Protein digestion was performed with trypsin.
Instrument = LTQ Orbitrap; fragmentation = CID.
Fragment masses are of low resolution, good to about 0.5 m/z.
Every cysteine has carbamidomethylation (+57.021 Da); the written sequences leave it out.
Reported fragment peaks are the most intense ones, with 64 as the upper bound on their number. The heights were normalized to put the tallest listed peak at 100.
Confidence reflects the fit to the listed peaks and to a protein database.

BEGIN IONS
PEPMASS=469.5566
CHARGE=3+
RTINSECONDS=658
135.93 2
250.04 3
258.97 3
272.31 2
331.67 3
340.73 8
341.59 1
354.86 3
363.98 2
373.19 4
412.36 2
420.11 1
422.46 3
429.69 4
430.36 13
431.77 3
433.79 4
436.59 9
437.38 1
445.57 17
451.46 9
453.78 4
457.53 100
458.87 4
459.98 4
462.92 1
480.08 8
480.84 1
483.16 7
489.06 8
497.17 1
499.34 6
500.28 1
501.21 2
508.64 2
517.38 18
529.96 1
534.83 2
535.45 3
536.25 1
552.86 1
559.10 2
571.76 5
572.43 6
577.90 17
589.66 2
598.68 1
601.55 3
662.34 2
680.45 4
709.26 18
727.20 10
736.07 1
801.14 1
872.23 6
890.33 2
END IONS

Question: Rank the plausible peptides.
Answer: EDKGAPEYSGTPR (confidence 0.99)

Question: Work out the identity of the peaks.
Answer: 517.38 -> y5, 680.45 -> y6, 340.73 -> y6^2, 453.78 -> y8^2, 501.21 -> b5, 727.20 -> b7, 499.34 -> y5-H2O, 709.26 -> b7-H2O, 430.36 -> y4 or b4, 445.57 -> b8^2 or y8-NH3^2, 489.06 -> b9^2 or y9^2, 500.28 -> y5-H2O iso1

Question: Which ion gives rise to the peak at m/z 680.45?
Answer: Ion: y6. m/z: 680.45. Corresponds to the last 6 residues (YSGTPR), charge 1+.